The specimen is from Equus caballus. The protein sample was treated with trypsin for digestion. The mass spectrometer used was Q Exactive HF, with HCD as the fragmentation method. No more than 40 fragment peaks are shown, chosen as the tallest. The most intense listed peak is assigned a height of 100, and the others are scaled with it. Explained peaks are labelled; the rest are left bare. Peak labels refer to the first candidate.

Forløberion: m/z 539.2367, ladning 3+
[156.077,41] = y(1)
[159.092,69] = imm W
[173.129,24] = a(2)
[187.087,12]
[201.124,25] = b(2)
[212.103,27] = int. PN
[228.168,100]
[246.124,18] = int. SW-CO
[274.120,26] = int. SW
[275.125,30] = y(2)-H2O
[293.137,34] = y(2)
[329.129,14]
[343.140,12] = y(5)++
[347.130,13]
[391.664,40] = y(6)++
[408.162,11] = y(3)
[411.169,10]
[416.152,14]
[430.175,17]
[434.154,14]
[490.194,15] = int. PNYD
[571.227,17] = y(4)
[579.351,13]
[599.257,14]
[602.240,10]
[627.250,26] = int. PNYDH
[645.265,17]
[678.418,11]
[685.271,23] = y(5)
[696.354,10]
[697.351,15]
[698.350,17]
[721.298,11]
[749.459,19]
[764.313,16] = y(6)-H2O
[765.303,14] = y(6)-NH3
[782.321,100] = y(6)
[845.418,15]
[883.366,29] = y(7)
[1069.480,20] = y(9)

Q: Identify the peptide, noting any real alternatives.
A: ISWC[+57.0215]SVTPNYDHH (0.99)

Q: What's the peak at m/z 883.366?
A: What appears at m/z 883.366 is y(7), namely the last 7 residues (TPNYDHH), charge 1+.

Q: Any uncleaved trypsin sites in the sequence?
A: No missed cleavages.

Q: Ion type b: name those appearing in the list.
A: b2.

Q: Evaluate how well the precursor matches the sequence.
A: Taking 539.2368 as the calculated m/z, the error equals -0.2 ppm.